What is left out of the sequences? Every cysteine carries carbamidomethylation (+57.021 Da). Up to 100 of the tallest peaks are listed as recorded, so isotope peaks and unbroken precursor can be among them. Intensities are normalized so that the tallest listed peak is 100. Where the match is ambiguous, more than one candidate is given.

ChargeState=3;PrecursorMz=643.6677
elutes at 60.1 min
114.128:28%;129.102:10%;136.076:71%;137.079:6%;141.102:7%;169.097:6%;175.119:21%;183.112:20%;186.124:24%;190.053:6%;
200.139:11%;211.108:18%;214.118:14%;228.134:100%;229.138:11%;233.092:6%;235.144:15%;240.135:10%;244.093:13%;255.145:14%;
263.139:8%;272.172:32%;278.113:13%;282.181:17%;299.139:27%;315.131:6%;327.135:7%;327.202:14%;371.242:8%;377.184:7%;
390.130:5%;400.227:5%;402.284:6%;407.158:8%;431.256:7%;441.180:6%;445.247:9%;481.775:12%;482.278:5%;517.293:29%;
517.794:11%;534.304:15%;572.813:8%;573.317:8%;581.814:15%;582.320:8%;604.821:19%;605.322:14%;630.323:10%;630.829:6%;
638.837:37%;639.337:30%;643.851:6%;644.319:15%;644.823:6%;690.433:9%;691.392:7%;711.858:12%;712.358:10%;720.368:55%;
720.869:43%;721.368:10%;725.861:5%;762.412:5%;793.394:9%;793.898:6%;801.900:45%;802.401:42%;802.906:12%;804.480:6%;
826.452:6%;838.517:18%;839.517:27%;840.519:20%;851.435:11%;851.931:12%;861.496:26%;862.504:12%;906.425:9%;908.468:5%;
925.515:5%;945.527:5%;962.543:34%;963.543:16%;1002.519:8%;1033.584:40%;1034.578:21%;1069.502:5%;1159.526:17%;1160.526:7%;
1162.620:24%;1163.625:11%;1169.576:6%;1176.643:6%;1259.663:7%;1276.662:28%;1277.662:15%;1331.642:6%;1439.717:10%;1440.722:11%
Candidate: INVYYNEATGNK[Dimethyl]YVPR
How sure: probable
PTMs: dimethylation on K12
Precursor error: +1.1 ppm
Share of listed intensity explained: 76%
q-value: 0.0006
Source protein: Tubulin beta-2B chain (Tubb2b, Q9CWF2)
Location: 47-62
Taxon: Mus musculus
Observed mass: 1927.981 Da
Fragment ions: 136.076 -> immonium Y, 137.079 -> immonium Y 13C, 175.119 -> y1, 186.124 -> y3++, 200.139 -> a2, 211.108 -> b2-NH3, 214.118 -> internal-NV, 228.134 -> b2, 229.138 -> b2 13C, 235.144 -> internal-VY-CO, 244.093 -> internal-NE, 255.145 -> y2-NH3, 263.139 -> internal-VY, 272.172 -> y2, 278.113 -> internal-YN, 299.139 -> internal-YY-CO, 315.131 -> internal-NEA, 327.135 -> internal-YY, 327.202 -> b3, 371.242 -> y3, 377.184 -> internal-NVY, 407.158 -> internal-YNE, 431.256 -> y7++, 441.180 -> internal-YYN, 481.775 -> y8++, 482.278 -> y8++ 13C, 517.293 -> y9++, 517.794 -> y9++ 13C, 534.304 -> y4, 572.813 -> y10-H2O++, 573.317 -> y10-H2O++ 13C, 581.814 -> y10++, 582.320 -> y10++ 13C, 630.323 -> y11-NH3++, 630.829 -> y11-NH3++ 13C, 638.837 -> y11++, 639.337 -> y11++ 13C, 690.433 -> y5, 711.858 -> y12-NH3++, 712.358 -> y12-NH3++ 13C, 720.368 -> y12++, 720.869 -> y12++ 13C, 721.368 -> y12++ 13C2, 793.394 -> y13-NH3++, 793.898 -> y13-NH3++ 13C, 801.900 -> y13++, 802.401 -> y13++ 13C, 802.906 -> y13++ 13C2, 804.480 -> y6, 851.435 -> y14++, 851.931 -> y14++ 13C, 861.496 -> y7, 862.504 -> y7 13C, 945.527 -> y8-NH3, 962.543 -> y8, 963.543 -> y8 13C, 1033.584 -> y9, 1034.578 -> y9 13C, 1162.620 -> y10, 1163.625 -> y10 13C, 1276.662 -> y11, 1277.662 -> y11 13C, 1439.717 -> y12, 1440.722 -> y12 13C

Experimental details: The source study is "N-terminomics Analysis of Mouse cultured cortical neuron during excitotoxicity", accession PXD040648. Sample species: Mus musculus. Proteins were proteolysed with trypsin. These are HCD spectra acquired on LTQ Orbitrap.